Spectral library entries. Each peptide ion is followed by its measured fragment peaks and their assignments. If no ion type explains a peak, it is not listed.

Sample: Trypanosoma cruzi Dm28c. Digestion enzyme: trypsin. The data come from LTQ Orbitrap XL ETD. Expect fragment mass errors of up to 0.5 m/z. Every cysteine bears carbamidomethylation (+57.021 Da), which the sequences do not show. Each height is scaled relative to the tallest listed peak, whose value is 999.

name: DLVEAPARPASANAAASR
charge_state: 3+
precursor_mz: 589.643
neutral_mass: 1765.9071
masses: [201.0, 229.0, 300.1, 328.1, 439.2, 510.2, 513.8, 528.2, 529.2, 536.3, 554.2, 620.5, 656.0, 682.5, 720.5, 770.0]
heights: [76, 98, 26, 69, 27, 32, 186, 118, 40, 30, 28, 866, 431, 33, 999, 353]
ion: ["a2", "b2", "a3", "b3", "b4-H2O", "b5-H2O", "y16(3+)", "b5", "b5 iso1", "y11(2+)", "b11(2+)", "y13(2+)", "y14(2+)", "b14(2+)", "y15(2+)", "y16(2+)"]
Estimated probability: 0.99

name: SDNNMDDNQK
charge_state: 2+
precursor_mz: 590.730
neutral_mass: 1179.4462
masses: [389.2, 414.1, 504.2, 505.3, 547.4, 562.1, 619.2, 620.1, 750.2, 751.3, 864.4]
heights: [209, 146, 445, 180, 439, 648, 999, 269, 579, 153, 164]
ion: ["y3", "b4-NH3", "y4", "y4 iso1", "y9(2+)", "b5", "y5", "y5 iso1", "y6", "y6 iso1", "y7"]
Estimated probability: 0.99

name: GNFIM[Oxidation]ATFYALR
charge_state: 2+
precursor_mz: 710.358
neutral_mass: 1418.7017
masses: [288.2, 319.1, 359.3, 404.3, 415.3, 432.2, 485.9, 522.3, 523.3, 551.4, 562.3, 579.3, 624.8, 633.3, 634.4, 650.4, 669.5, 670.5, 734.4, 751.4, 770.4, 771.5, 841.5, 842.5, 970.5, 988.5, 989.5, 1061.4, 1101.5, 1102.6, 1245.6]
heights: [71, 282, 182, 89, 65, 110, 63, 429, 60, 240, 165, 148, 214, 155, 67, 132, 555, 210, 73, 66, 440, 165, 761, 278, 120, 999, 460, 82, 190, 96, 65]
ion: ["y2", "b3", "y3", "a4", "b4-NH3", "b4", "y8-H2O(2+)", "y4", "y4 iso1", "y9(2+) or a5", "b5-NH3", "b5", "y10(2+)", "b6-NH3", "b6-NH3 iso1", "b6", "y5", "y5 iso1", "b7-NH3", "b7", "y6", "y6 iso1", "y7", "y7 iso1", "y8-H2O", "y8", "y8 iso1", "b9", "y9", "y9 iso1", "b11"]
Estimated probability: 0.99

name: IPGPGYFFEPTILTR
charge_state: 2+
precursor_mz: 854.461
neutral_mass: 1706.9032
masses: [389.3, 700.5, 701.5, 721.2, 732.4, 749.5, 798.1, 811.5, 829.6, 830.5, 976.5, 977.7, 1008.5, 1009.6, 1123.6, 1286.6, 1287.7, 1343.8, 1344.8, 1440.7, 1497.8]
heights: [41, 401, 155, 191, 62, 110, 999, 57, 127, 49, 336, 215, 63, 36, 283, 80, 43, 49, 39, 43, 80]
ion: ["y3", "y6", "y6 iso1", "y12(2+)", "b7", "y13(2+)", "y14(2+)", "y7-H2O", "y7", "y7 iso1", "y8", "y8 iso1", "b9", "b9 iso1", "y9", "y10", "y10 iso1", "y11", "y11 iso1", "y12", "y13"]
Estimated probability: 0.99

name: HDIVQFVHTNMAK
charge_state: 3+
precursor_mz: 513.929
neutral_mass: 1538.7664
masses: [253.1, 351.3, 474.5, 538.3, 564.3, 565.3, 593.2, 594.3, 596.5, 644.5, 697.5, 701.5, 702.5, 740.4, 741.3, 800.4, 839.5]
heights: [175, 235, 175, 175, 309, 104, 330, 162, 379, 296, 362, 999, 515, 370, 197, 149, 158]
ion: ["b2", "y6(2+)", "y8(2+)", "y9(2+)", "y5", "y5 iso1", "b5", "b5 iso1", "b10(2+)", "y11(2+)", "b12(2+)", "y6", "y6 iso1", "b6", "b6 iso1", "y7", "b7"]
Estimated probability: 0.99